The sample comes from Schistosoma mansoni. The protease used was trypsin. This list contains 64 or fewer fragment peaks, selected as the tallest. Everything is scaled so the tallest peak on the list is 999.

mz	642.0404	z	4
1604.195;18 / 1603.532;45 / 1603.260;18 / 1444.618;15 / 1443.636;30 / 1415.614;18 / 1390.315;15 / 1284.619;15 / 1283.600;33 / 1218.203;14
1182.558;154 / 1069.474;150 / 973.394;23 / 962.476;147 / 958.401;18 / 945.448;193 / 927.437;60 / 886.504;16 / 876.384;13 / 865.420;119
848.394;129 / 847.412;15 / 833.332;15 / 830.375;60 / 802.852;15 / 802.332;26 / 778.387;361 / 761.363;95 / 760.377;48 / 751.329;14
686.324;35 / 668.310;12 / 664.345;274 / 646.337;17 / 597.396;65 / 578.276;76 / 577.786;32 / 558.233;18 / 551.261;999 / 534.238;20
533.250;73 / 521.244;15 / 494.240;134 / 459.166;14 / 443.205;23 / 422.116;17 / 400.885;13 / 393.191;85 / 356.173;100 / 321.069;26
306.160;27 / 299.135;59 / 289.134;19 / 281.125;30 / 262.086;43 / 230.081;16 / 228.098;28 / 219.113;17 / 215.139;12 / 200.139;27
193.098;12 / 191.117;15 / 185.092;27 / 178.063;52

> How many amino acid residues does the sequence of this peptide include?
Number of residues: 22.

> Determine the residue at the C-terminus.
That is arginine (R).

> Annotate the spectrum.
y2 +MR at 306.160; y3 +S at 393.191; y4 +T at 494.240; y5 +G at 551.261; y6 +L at 664.345; y7 +N at 778.387; y8 +S at 865.420; y9 +P at 962.476; y14 2+ at 830.375; b2 +FA at 219.113; b3 +H at 356.173; b4 +S at 443.205; b5 +D at 558.233; b6 +K at 686.324; b9 +YGY at 1069.474; b10 +I at 1182.558; b11 +T at 1283.600; b12 +C(cam) at 1443.636; b13 2+ +C(cam) at 802.332; y2-NH3 at 289.134; y5-H2O at 533.250; y5-NH3 at 534.238; y6-H2O at 646.337; y7-H2O at 760.377; y7-NH3 at 761.363; y8-H2O at 847.412; y8-NH3 at 848.394; y9-NH3 at 945.448; b6-H2O at 668.310; a2 at 191.117; int. PS at 185.092; int. IT at 215.139; int. TC(cam) at 262.086; int. PSN-H2O at 281.125; int. PSN at 299.135; int. C(cam)C(cam) at 321.069; int. TC(cam)C(cam) at 422.116; int. C(cam)PSN at 459.166

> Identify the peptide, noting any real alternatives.
FAHSDKYGYITC(cam)C(cam)PSNLGTSMR
Certainty: 0.99

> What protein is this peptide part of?
Taurocyamine kinase (Smp_194770, P16641), residues 649 to 670 (other genes whose proteins hold it: 1).

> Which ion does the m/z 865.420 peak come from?
The peak at m/z 865.420 comes from y8, that is, the last 8 residues (SNLGTSMR), charge 1+.

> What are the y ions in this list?
y2, y3, y4, y5, y6, y7, y8, y9 and y14.

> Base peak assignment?
The ion at m/z 551.261 is y5, corresponding to the last 5 residues (GTSMR), charge 1+.